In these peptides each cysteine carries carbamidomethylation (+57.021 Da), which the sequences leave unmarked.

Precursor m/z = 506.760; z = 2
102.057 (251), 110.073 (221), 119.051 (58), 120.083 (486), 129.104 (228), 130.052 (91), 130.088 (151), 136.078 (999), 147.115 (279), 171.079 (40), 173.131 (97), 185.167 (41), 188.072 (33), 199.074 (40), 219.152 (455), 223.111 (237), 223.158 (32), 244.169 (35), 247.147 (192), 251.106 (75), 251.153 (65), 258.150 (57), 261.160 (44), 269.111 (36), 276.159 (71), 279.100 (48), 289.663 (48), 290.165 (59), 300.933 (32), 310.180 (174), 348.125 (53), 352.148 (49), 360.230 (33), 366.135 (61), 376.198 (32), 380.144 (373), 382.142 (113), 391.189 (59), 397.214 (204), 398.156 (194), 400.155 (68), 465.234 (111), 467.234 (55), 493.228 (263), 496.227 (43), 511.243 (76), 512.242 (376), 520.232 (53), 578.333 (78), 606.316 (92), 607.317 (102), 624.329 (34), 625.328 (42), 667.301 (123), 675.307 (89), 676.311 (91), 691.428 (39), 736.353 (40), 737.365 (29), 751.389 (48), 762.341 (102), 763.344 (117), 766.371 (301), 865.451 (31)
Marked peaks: 120.08 -> imm F; 219.15 -> a2; 766.37 -> y6; 147.12 -> y1; 102.06 -> imm E; 129.10 -> y1-H2O; 247.15 -> b2; 130.09 -> y1-NH3; 667.30 -> y5; 276.16 -> y2; 391.19 -> y3; 258.15 -> y2-H2O; 520.23 -> y4; 737.37 -> b6
Suggested sequence: FVVFEDEK
Conf.: secure, 99%
Modified residues: none; Chemical formula: C48H69N9O15; Monoisotopic mass: 1011.4913 Da; Matched intensity: 33%; Bonds covered: 6 of 7; Precursor neutral mass: 1011.505 Da; Order not shown by the fragments: F1-V2
Likely interfering peptide: EMHLLESYDSYK/3 at m/z 505.57, with 310.18 -> y2; 397.21 -> y3; 398.16 -> b3; 511.24 -> b4; 512.24 -> y4; 624.33 -> b5; 675.31 -> y5; 762.34 -> y6

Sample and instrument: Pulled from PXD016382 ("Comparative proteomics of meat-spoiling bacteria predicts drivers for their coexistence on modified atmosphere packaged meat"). Sample conditions: material: bacterial cells; medium: meat simulation medium; time: exponential growth phase. Proteolytic enzyme: trypsin. Instrument: Q Exactive HF-X, HCD.